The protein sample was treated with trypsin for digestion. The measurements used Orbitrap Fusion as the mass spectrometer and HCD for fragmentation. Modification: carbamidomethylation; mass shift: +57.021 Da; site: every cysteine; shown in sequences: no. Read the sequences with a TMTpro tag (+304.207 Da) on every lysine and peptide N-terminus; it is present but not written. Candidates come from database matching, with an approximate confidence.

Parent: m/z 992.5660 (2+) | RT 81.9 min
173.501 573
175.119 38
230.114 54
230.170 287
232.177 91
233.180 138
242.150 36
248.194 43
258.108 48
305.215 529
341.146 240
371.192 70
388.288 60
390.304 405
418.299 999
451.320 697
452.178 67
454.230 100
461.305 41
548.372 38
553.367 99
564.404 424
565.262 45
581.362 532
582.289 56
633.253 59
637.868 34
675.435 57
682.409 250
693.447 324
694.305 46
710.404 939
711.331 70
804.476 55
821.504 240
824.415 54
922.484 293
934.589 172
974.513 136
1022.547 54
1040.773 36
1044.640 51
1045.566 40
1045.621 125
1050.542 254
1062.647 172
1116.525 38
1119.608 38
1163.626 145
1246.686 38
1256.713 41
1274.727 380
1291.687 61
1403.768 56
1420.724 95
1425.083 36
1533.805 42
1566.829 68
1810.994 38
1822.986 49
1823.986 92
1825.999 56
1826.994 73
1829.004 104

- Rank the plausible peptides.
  {"LYEPDQLQELK": "99%"}

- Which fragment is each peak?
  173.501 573 ?
175.119 38 ?
230.114 54 int QE-CO
230.170 287 ?
232.177 91 ?
233.180 138 ?
242.150 36 int QL
248.194 43 ?
258.108 48 int QE
305.215 529 cleaved tag
341.146 240 int PDQ
371.192 70 int LQE
388.288 60 ?
390.304 405 a1
418.299 999 b1
451.320 697 y1
452.178 67 ?
454.230 100 int PDQL
461.305 41 ?
548.372 38 ?
553.367 99 a2
564.404 424 y2
565.262 45 ?
581.362 532 b2
582.289 56 int PDQLQ
633.253 59 ?
637.868 34 y8++
675.435 57 y3-H2O
682.409 250 a3
693.447 324 y3
694.305 46 ?
710.404 939 b3
711.331 70 int PDQLQE
804.476 55 y4-NH3
821.504 240 y4
824.415 54 ?
922.484 293 b5
934.589 172 y5
974.513 136 ?
1022.547 54 a6
1040.773 36 ?
1044.640 51 y6-H2O
1045.566 40 ?
1045.621 125 y6-NH3
1050.542 254 b6
1062.647 172 y6
1116.525 38 ?
1119.608 38 ?
1163.626 145 b7
1246.686 38 ?
1256.713 41 y8-H2O
1274.727 380 y8
1291.687 61 b8
1403.768 56 y9
1420.724 95 b9
1425.083 36 ?
1533.805 42 b10
1566.829 68 y10
1810.994 38 ?
1822.986 49 ?
1823.986 92 ?
1825.999 56 ?
1826.994 73 ?
1829.004 104 ?

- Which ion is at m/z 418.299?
  The peak at m/z 418.299 is assigned to b1, which represents the first residue (L), charge 1+.

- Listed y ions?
  y1, y2, y3, y4, y5, y6, y8, y9 and y10.

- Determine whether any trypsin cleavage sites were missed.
  There are none.

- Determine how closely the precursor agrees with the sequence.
  The calculated m/z comes out at 992.5660, for an error of 0.0 ppm.